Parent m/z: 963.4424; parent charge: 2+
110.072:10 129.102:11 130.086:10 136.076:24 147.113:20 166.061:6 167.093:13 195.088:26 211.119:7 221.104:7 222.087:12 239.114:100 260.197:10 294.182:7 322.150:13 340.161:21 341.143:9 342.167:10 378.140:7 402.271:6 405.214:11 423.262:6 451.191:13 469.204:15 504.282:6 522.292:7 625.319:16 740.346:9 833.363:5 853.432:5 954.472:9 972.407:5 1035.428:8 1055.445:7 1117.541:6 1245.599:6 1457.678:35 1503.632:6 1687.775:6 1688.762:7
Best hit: THTEPDQYTLDSDYIK
Chance of being right: 99%
Mods: none
Precursor error: +0.6 ppm
Intensity explained: 75%
Bonds covered: 12 of 15
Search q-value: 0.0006
Protein: Protein real-time isoform X1 (LOC118269052, A0A9R0EKK4)
Protein positions: 213-228
Protein's organism: Spodoptera frugiperda
Annotation: [(110.072, "immonium H"), (129.102, "y1-H2O+"), (130.086, "y1-NH3+"), (136.076, "immonium Y"), (147.113, "y1+"), (211.119, "a2+"), (221.104, "b2-H2O+"), (239.114, "b2+"), (260.197, "y2+"), (322.150, "b3-H2O+"), (340.161, "b3+"), (341.143, "int. PDQ"), (423.262, "y3+"), (451.191, "b4-H2O+"), (469.204, "b4+"), (625.319, "y5+"), (740.346, "y6+"), (853.432, "y7+"), (954.472, "y8+"), (972.407, "b8+"), (1055.445, "b9-H2O+"), (1117.541, "y9+"), (1245.599, "y10+"), (1457.678, "y12+"), (1503.632, "b13+"), (1687.775, "y14+")]

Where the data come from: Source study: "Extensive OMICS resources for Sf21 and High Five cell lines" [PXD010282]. Organisms in this study: Spodoptera frugiperda and Trichoplusia ni. Peptides were produced with trypsin as the protease. These are deconvoluted peaks, so an ion of higher charge, the precursor included, can appear at its 1+ m/z.